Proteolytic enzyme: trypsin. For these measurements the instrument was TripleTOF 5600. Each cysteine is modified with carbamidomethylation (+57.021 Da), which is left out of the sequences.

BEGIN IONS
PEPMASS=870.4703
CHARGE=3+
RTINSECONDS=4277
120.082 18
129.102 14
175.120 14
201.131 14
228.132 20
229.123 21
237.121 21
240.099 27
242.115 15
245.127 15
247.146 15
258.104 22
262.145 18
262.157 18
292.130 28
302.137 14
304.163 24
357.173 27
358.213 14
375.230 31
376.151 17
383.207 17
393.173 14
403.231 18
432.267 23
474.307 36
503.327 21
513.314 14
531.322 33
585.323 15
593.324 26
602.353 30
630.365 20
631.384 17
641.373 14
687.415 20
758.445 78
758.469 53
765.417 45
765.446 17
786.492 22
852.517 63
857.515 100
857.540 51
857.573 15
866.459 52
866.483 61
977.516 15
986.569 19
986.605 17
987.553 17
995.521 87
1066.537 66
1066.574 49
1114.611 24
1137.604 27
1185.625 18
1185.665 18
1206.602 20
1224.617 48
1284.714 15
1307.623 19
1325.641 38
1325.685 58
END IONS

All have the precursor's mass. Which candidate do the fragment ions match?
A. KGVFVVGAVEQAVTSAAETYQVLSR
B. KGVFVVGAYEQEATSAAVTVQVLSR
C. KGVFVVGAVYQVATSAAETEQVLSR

(A)

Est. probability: 99%
Assigned peaks: 120.08 = imm F | 175.12 = y1 | 228.13 = int(QV) | 245.13 = y2-17 | 262.15 = y2 | 292.13 = int(YQ) | 304.16 = int(GVF) | 357.17 = int(VEQ) | 358.21 = y3-17 | 375.23 = y3 | 383.21 = y6^2 | 393.17 = int(TYQ) | 403.23 = int(GVFV) | 432.27 = b4 | 474.31 = y4 | 503.33 = a5 | 513.31 = b5-18 | 531.32 = b5 | 585.32 = y5-17 | 593.32 = b12^2 | 602.35 = y5 | 687.42 = b7 | 758.45 = b8 | 765.42 = y6 | 857.52 = b9 | 866.48 = y7 | 977.52 = y8-18 | 986.57 = b10 | 995.52 = y8 | 1066.54 = y9 | 1114.61 = b11 | 1137.60 = y10 | 1185.67 = b12 | 1206.60 = y11-18 | 1224.62 = y11 | 1284.71 = b13 | 1325.69 = y12